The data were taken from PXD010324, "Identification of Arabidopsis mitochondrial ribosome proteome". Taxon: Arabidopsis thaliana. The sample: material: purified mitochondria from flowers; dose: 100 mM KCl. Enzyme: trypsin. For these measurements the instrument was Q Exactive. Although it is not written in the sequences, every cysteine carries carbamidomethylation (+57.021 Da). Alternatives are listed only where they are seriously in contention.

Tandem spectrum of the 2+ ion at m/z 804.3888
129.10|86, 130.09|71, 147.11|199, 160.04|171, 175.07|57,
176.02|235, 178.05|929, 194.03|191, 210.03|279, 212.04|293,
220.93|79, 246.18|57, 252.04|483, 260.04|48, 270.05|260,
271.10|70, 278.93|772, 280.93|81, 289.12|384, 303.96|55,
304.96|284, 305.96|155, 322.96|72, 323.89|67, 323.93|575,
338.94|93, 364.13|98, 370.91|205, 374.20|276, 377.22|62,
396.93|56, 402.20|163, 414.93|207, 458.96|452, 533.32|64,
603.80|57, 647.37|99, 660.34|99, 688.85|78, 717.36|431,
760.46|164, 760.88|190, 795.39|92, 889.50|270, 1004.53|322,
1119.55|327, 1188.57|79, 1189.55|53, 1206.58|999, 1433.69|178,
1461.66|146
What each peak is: 147.11 [y1+ +K], 246.18 [y2+ +V], 377.22 [y3+ +M], 533.32 [y4+ +R], 647.37 [y5+ +N], 760.46 [y6+ +I], 889.50 [y7+ +E], 1004.53 [y8+ +D], 1119.55 [y9+ +D], 1206.58 [y10+ +S], 603.80 [y10++], 660.34 [y11++ +L], 688.85 [y12++ +G], 717.36 [y13++ +G], 760.88 [y14++ +S], 175.07 [b2+ +SS], 289.12 [b4+ +GG], 402.20 [b5+ +L], 1461.66 [b14+], 129.10 [y1-H2O+], 130.09 [y1-NH3+], 1188.57 [y10-H2O+], 1189.55 [y10-NH3+], 271.10 [b4-H2O+], 374.20 [a5+], 795.39 [precursor-H2O++]
Top candidate: SSGGLSDDEINRMVK - 0.99
Mods: none | Chemical formula: C64H110N20O26S | Calculated monoisotopic mass: 1606.7621 Da | Matched intensity: 44% | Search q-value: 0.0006 | Order not shown by the fragments: none